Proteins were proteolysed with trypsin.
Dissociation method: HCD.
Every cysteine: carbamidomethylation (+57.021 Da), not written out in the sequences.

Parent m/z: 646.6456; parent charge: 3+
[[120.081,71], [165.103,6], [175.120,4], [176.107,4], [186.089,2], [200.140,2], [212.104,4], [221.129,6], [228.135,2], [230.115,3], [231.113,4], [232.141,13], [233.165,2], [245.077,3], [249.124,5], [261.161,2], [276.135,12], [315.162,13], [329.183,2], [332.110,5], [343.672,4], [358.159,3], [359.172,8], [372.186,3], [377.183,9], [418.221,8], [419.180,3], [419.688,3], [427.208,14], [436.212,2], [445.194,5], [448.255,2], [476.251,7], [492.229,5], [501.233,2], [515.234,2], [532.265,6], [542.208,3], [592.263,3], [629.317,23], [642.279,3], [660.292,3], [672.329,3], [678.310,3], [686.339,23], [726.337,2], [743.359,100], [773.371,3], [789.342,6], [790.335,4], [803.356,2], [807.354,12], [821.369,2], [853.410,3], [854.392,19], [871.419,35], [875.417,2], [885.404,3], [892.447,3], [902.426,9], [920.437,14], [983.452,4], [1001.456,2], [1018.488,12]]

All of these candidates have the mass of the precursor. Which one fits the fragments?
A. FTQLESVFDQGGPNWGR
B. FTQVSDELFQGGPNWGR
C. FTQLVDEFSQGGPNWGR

B, that is, FTQVSDELFQGGPNWGR. Tally of matched b and y ions: 14 for A, 19 for B and 14 for C.

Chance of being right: 99%
Fragment assignments: 175.120 (y1) | 232.141 (y2) | 418.221 (y3) | 532.265 (y4) | 629.317 (y5) | 315.162 (y5++) | 686.339 (y6) | 343.672 (y6++) | 743.359 (y7) | 372.186 (y7++) | 871.419 (y8) | 436.212 (y8++) | 1018.488 (y9) | 249.124 (b2) | 377.183 (b3) | 476.251 (b4) | 678.310 (b6) | 807.354 (b7) | 920.437 (b8) | 515.234 (y4-NH3) | 726.337 (y7-NH3) | 854.392 (y8-NH3) | 1001.456 (y9-NH3) | 501.233 (y9-NH3++) | 231.113 (b2-H2O) | 359.172 (b3-H2O) | 789.342 (b7-H2O) | 902.426 (b8-H2O) | 221.129 (a2) | 448.255 (a4) | 892.447 (a8) | 186.089 (int QG) | 200.140 (int QV-CO) | 212.104 (int PN) | 228.135 (int QV) | 230.115 (int TQ) | 233.165 (int LF-CO) | 245.077 (int DE) | 261.161 (int LF) | 276.135 (int FQ) | 329.183 (int TQV) | 332.110 (int SDE) | 358.159 (int DEL) | 445.194 (int SDEL) | 120.081 (imm. F)